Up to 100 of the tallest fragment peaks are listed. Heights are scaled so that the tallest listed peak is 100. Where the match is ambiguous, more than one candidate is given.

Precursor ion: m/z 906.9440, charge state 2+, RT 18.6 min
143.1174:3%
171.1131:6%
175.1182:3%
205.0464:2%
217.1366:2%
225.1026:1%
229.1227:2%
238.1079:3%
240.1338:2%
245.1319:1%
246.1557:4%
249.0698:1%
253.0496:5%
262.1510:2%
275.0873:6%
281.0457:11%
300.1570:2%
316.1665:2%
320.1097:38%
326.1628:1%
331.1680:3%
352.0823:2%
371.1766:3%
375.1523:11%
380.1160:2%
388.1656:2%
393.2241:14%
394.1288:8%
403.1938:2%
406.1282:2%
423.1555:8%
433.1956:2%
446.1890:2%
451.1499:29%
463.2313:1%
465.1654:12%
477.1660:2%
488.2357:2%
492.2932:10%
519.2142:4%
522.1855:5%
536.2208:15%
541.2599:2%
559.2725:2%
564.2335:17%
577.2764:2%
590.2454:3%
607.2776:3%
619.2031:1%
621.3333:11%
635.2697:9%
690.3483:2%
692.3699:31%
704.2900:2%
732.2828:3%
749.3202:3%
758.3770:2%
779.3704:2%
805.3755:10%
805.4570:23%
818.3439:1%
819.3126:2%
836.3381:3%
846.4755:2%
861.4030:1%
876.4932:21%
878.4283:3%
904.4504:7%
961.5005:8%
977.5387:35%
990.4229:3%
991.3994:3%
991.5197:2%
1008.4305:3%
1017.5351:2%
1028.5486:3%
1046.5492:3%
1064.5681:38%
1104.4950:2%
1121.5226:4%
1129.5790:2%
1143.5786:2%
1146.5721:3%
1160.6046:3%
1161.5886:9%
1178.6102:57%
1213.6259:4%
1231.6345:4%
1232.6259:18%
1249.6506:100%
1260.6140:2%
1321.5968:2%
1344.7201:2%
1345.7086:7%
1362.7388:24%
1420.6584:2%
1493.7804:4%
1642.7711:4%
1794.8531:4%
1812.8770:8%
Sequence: AVC(+45.99)MIANSTAIAEVFAR
Assignment confidence: 99%
Formula: C77H129N21O23S3 | Backbone bonds with an ion: 15 of 16 | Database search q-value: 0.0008 | From protein: Tubulin alpha chain (TB927.1.2340, Q4GYY5) | Position in protein: 374-390 | Taxon: Trypanosoma brucei | Neutral mass: 1811.873 Da | Stretches of unproven order: A1-V2
Fragment matches: 143.1174 (a2) | 171.1131 (b2) | 175.1182 (y1) | 217.1366 (internal-MI-28) | 245.1319 (internal-MI) | 246.1557 (y2) | 253.0496 (internal-C(+45.99)M-28) | 281.0457 (internal-C(+45.99)M) | 300.1570 (internal-AEV) | 316.1665 (internal-MIA) | 320.1097 (b3) | 393.2241 (y3) | 394.1288 (internal-C(+45.99)MI) | 423.1555 (a4) | 451.1499 (b4) | 465.1654 (internal-C(+45.99)MIA) | 492.2932 (y4) | 564.2335 (b5) | 607.2776 (a6) | 621.3333 (y5) | 635.2697 (b6) | 692.3699 (y6) | 732.2828 (b7-17) | 749.3202 (b7) | 805.4570 (y7) | 818.3439 (b8-18) | 819.3126 (b8-17) | 836.3381 (b8) | 876.4932 (y8) | 977.5387 (y9) | 990.4229 (b10-18) | 991.3994 (b10-17) | 1008.4305 (b10) | 1046.5492 (y10-18) | 1064.5681 (y10) | 1104.4950 (b11-17) | 1121.5226 (b11) | 1160.6046 (y11-18) | 1161.5886 (y11-17) | 1178.6102 (y11) | 1231.6345 (y12-18) | 1232.6259 (y12-17) | 1249.6506 (y12) | 1321.5968 (b13) | 1344.7201 (y13-18) | 1345.7086 (y13-17) | 1362.7388 (y13) | 1420.6584 (b14) | 1493.7804 (y14) | 1642.7711 (y15) | 1812.8770 (prec)

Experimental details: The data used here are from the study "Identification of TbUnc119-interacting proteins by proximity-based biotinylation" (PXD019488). Sample species: Trypanosoma brucei. Recorded for this sample: strain: procyclic form; material: cells; genotype: N-terminal BioID2 fusion of TbUnc119 (3HA-BioID2-TbUnc119), cumate-inducible; treatment: proximity biotinylation bait: TbUnc119; extract: streptavidin affinity-purified biotinylated proteins, on-bead trypsin digest. Protein cleavage by trypsin. The instrument in this experiment was TripleTOF 5600.